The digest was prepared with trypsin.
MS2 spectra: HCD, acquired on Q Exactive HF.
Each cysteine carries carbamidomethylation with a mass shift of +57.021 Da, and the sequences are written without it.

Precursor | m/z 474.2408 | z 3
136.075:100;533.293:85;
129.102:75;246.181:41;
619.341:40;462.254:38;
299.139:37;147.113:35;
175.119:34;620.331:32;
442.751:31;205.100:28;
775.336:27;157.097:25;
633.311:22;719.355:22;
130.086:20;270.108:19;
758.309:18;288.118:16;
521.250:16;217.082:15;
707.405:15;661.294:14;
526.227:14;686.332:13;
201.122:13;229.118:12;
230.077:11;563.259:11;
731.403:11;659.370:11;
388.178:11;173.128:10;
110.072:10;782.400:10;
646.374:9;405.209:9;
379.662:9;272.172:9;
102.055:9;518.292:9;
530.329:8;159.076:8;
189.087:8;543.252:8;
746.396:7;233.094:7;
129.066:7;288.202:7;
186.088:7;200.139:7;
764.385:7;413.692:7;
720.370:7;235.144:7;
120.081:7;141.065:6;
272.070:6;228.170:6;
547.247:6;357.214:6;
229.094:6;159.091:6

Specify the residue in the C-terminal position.
Lysine (K).

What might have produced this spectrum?
TMKDANNLASEVK
Certainty: 99%

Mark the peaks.
533.293 y_5 | 129.102 y_1-H2O | 246.181 y_2 | 462.254 y_4 | 147.113 y_1 | 205.100 a_2 | 775.336 b_7 | 130.086 y_1-NH3 | 270.108 int ASE-H2O | 758.309 b_7-NH3 | 288.118 int ASE | 661.294 b_6 | 646.374 y_6 | 379.662 b_7-NH3^2+ | 102.055 imm(E) | 233.094 b_2 | 228.170 y_2-H2O | 547.247 b_5 | 357.214 y_3-H2O

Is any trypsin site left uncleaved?
missed=1; after K3.

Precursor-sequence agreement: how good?
Referenced to the computed m/z of 474.2415, the error is -1.6 ppm.

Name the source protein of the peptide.
Nebulin (Neb, A0A571BF58), residues 6578 to 6590; it is shared, with other genes numbering 1.